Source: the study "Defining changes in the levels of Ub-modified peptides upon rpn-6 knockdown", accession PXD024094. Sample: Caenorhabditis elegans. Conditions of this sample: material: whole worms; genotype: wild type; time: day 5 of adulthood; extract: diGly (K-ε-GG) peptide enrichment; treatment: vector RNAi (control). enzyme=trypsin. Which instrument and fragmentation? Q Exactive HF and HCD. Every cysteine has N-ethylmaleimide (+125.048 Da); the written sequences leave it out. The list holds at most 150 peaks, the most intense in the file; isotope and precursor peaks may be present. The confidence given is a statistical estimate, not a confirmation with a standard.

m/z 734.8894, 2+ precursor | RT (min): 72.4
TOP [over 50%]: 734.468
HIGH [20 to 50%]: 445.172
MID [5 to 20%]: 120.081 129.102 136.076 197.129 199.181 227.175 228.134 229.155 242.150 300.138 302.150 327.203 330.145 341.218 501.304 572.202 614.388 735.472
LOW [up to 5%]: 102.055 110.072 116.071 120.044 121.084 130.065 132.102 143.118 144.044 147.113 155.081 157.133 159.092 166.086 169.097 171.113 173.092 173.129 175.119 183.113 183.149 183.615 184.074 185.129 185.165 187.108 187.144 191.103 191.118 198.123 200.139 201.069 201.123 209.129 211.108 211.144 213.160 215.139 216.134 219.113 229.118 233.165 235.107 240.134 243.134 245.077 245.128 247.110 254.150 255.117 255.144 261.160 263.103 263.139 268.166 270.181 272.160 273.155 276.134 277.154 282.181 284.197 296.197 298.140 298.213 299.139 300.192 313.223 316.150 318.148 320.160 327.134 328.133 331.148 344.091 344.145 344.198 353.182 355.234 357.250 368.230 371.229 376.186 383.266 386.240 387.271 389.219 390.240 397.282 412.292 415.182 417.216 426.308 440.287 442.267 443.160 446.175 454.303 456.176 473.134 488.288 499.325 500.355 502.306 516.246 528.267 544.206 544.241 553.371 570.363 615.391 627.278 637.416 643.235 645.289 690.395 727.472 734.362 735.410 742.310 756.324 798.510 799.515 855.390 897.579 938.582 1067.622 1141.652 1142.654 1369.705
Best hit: VCDEVAIIGSKPL
Chance of being right: 99%
Modifications: only the fixed ones | Calculated monoisotopic mass: 1467.7643 Da | Mass error: -0.0 ppm | Share of listed intensity explained: 15% | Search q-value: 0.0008 | Source protein: Small ribosomal subunit protein eS17 (rps-17, O01692)
Marked peaks: 229.155 = y2, 300.138 = a2, 614.388 = y6, 501.304 = y5, 572.202 = b4, 798.510 = y8, 440.287 = y9-H2O++, 328.133 = b2, 1141.652 = y11, 443.160 = b3, 355.234 = y7-H2O++, 727.472 = y7, 357.250 = y3, 742.310 = b6, 102.055 = E immonium, 211.144 = y2-H2O, 855.390 = b7, 544.206 = a4, 1142.654 = y11 M+1, 897.579 = y9, 502.306 = y5 M+1, 1369.705 = y12, 799.515 = y8 M+1, 132.102 = y1, 615.391 = y6 M+1